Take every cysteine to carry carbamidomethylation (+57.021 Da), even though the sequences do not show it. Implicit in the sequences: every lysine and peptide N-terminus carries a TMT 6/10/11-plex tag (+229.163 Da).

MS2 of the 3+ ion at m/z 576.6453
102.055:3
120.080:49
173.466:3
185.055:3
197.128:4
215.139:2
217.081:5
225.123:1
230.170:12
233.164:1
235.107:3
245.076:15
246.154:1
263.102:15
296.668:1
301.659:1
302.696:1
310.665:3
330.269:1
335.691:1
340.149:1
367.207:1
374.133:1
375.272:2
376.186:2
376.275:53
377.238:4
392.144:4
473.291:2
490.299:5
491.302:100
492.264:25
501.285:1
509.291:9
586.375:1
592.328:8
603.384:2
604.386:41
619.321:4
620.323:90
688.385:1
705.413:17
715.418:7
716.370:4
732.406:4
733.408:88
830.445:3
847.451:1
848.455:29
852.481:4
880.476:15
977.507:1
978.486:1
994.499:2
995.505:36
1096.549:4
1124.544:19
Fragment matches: 102.055 = immonium E, 120.080 = immonium F, 217.081 = internal DE-28, 230.170 = cleaved tag, 235.107 = internal FD-28, 245.076 = internal DE, 246.154 = y2^2, 263.102 = internal FD, 302.696 = y3^2, 374.133 = internal FDE-18, 376.186 = internal LFD, 376.275 = y1, 377.238 = b1, 392.144 = internal FDE, 473.291 = y2-18, 491.302 = y2, 492.264 = b2, 586.375 = y3-18, 592.328 = a3, 604.386 = y3, 620.323 = b3, 705.413 = a4, 715.418 = y4-18, 733.408 = b4, 830.445 = y5-18, 848.455 = y5, 852.481 = a5, 880.476 = b5, 995.505 = b6, 1096.549 = a7, 1124.544 = b7
Candidate sequences:
- FDQLFDELDK (99%)
Formula: C74[13C]8H124N14[15N]2O24
Calculated mass: 1726.9183 Da
Precursor error: -2.5 ppm
Backbone bonds with an ion: 9 of 9
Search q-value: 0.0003
Protein: Putative calcium ion binding protein (CTHT_0015240, G0S1Y0)
Position in protein: 299-308

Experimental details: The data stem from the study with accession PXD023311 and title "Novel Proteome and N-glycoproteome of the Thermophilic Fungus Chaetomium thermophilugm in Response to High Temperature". Biological source: Thermochaetoides thermophila. Recorded for this sample: strain: CGMCC 3.17990; material: mycelium; medium: CCM medium; time: 3 days growth; temperature: 30, 50 and 55 °C mixed in one TMT set; fraction: 12. The peptides result from digestion with trypsin. Instrument: Q Exactive Plus; fragmentation: HCD.